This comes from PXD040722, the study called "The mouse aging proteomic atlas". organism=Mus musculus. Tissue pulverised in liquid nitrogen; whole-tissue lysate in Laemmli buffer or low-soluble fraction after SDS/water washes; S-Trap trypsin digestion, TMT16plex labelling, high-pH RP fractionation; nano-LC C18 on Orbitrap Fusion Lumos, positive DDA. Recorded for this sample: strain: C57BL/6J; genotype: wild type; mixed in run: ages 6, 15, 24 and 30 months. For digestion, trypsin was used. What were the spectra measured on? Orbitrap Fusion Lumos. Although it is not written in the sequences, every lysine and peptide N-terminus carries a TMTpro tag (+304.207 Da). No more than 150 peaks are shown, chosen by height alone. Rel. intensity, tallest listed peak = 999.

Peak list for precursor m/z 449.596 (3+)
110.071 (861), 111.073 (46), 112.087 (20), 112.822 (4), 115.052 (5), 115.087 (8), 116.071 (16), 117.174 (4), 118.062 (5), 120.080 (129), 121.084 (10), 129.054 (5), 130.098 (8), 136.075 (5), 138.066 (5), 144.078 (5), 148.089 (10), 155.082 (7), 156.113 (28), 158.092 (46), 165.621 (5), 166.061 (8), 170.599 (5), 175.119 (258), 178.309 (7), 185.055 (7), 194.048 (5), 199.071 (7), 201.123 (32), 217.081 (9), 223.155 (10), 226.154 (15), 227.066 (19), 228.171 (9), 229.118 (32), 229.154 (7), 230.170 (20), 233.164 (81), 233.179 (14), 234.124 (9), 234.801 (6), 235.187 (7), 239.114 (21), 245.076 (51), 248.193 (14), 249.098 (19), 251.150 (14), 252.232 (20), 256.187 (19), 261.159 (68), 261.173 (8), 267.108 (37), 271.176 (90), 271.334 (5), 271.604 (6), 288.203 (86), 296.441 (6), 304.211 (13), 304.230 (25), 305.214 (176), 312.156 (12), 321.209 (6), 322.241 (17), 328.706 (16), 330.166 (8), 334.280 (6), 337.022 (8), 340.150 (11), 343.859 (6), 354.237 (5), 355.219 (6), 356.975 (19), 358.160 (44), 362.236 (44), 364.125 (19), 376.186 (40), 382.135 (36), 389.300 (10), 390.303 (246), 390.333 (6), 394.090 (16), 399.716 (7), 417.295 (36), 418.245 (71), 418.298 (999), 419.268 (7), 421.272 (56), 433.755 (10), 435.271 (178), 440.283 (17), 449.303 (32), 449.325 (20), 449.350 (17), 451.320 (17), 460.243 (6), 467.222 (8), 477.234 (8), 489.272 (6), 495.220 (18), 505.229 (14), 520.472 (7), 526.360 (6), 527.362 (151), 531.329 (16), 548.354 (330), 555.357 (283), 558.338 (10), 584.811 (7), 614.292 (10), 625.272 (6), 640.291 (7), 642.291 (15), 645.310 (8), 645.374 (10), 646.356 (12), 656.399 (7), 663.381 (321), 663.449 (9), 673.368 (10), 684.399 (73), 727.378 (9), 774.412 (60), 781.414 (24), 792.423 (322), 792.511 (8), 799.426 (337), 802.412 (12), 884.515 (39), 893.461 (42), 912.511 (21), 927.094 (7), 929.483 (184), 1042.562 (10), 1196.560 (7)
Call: LHEDIFLR
Confidence: 99%
PTMs: only the fixed ones
Chemical formula: C56[13C]7H100N14[15N]2O16
Bond coverage: 7 of 7
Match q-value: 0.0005
Source protein: Aminoacylase-1 (Acy1, Q99JW2)
Observed mass: 1345.766 Da
Residues whose order the peaks leave open: none
Annotated peaks:
110.07: imm(H)
111.07: imm(H) M+1
112.09: imm(R-NH3)
120.08: imm(F)
121.08: imm(F) M+1
158.09: y1-NH3
175.12: y1
201.12: internal DI-CO
217.08: internal ED-CO
227.07: internal ED-H2O
229.12: internal DI
233.16: internal IF-CO
239.11: internal HE-CO
245.08: internal ED
249.10: internal HE-H2O
261.16: internal IF
267.11: internal HE
271.18: y2-NH3
288.20: y2
305.21: cleaved tag
340.15: internal EDI-H2O
358.16: internal EDI
364.13: internal HED-H2O
376.19: internal DIF
382.14: internal HED
390.30: a1
418.25: y3-NH3
418.30: b1
435.27: y3
489.27: internal DIFL
495.22: internal HEDI
505.23: internal EDIF
527.36: a2
531.33: y4-NH3
548.35: y4
555.36: b2
645.37: y5-H2O
646.36: y5-NH3
656.40: a3
663.38: y5
684.40: b3
774.41: y6-H2O
781.41: b4-H2O
792.42: y6
799.43: b4
884.52: a5
912.51: b5
929.48: y7